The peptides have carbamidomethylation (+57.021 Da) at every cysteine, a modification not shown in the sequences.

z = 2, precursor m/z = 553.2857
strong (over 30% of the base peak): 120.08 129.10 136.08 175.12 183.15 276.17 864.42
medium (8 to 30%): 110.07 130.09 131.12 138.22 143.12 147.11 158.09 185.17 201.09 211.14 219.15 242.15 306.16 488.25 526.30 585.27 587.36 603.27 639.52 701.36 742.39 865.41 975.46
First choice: LQYVNPDTR 0.99
Modifications: none; Calculated monoisotopic mass: 1104.5564 Da; Precursor mass error: +0.4 ppm; Bonds covered: 5 of 8; From protein: Uncharacterized protein (A0A3Q7H2B2); Position in protein: 254-262; Order not shown by the fragments: L1-Q2, V4-N5, P6-D7
Peak labels:
imm Y: 136.08
y1-NH3+: 158.09
y1+: 175.12
b2+: 242.15
y2+: 276.17
y4+: 488.25
y6+: 701.36
y7+: 864.42
y8-NH3+: 975.46

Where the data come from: Organism: Solanum lycopersicum. The sample: strain: Micro-Tom; material: stamens from 10 mm floral buds. The proteins had been digested by trypsin. The instrument in this experiment was Q Exactive.